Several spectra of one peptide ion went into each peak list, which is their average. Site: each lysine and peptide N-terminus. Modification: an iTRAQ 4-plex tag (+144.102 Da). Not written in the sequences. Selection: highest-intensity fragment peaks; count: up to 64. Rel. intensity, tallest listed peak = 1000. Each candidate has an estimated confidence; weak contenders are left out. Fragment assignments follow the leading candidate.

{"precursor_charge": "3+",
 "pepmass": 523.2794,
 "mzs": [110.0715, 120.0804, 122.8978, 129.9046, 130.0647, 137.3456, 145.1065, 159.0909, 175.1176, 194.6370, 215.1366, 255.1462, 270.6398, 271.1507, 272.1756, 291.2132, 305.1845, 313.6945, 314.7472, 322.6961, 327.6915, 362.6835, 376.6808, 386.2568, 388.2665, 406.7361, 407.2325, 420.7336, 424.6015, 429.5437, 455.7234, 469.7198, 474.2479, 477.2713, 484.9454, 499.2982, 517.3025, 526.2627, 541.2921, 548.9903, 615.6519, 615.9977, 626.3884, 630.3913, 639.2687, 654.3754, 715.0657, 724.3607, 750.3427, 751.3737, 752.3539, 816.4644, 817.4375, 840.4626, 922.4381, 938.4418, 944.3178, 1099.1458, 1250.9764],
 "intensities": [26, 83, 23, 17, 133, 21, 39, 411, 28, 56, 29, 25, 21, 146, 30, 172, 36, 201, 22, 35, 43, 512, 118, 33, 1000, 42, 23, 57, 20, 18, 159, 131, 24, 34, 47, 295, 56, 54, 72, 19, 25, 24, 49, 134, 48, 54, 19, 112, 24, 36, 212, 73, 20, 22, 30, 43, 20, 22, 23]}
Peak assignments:
291.2132: y1
388.2665: y2
194.6370: y2²⁺
517.3025: y3
630.3913: y4
816.4644: y5
639.2687: b4
752.3539: b5
376.6808: b5²⁺
938.4418: b6
469.7198: b6²⁺
526.2627: b7²⁺
499.2982: y3-H2O
541.2921: b4-H3PO4
271.1507: b4-H3PO4²⁺
654.3754: b5-H3PO4
327.6915: b5-H3PO4²⁺
840.4626: b6-H3PO4
420.7336: b6-H3PO4²⁺
477.2713: b7-H3PO4²⁺
724.3607: a5
159.0909: imm W
145.1065: cleaved tag
Leading candidate: RGS[Phospho]NIWLEPK, probability 0.99
PTMs: phosphorylation on S3 | Chemical formula: C62[13C]6H111N18[15N]2O20P | Calculated mass: 1566.8163 Da | Cleavages seen: 6 of 9

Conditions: Organism(s): Mus musculus. Fragment ions were generated by HCD.